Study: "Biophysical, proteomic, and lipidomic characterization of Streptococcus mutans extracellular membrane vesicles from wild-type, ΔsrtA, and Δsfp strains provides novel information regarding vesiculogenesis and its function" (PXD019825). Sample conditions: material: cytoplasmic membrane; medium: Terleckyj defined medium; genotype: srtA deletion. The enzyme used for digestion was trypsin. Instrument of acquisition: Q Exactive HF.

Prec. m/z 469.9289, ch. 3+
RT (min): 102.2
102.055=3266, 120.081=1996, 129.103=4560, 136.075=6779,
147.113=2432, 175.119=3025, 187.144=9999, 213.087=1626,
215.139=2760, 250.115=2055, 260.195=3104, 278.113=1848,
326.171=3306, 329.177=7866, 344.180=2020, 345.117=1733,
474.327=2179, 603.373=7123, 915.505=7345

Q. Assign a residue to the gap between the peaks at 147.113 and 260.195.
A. A residue mass of 113.084, that of leucine or isoleucine (L/I), matches the observed gap of 113.082.

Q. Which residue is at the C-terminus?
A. K, that is, lysine.

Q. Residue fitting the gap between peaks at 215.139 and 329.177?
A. The distance between the peaks is 114.038, which fits the residue mass of asparagine (N), 114.043.

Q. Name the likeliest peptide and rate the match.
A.
* TINYEAIETLLK | 0.99

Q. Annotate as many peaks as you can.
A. imm E at 102.055 | y1-H2O+ at 129.103 | imm Y at 136.075 | y1+ at 147.113 | y3++ at 187.144 | b2+ at 215.139 | y2+ at 260.195 | internal-NY at 278.113 | internal-IET-H2O at 326.171 | b3+ at 329.177 | internal-IET at 344.180 | y4+ at 474.327 | y5+ at 603.373

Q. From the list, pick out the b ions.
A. b2 and b3.

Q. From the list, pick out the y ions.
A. y1, y2, y3, y4 and y5.

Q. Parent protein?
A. Glucosyltransferase-I (gtfB, P08987), residues 648 to 659 (shared; other genes: 1).

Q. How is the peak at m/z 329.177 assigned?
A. Ion b3+ is the peak at m/z 329.177: the first 3 residues (TIN), charge 1+.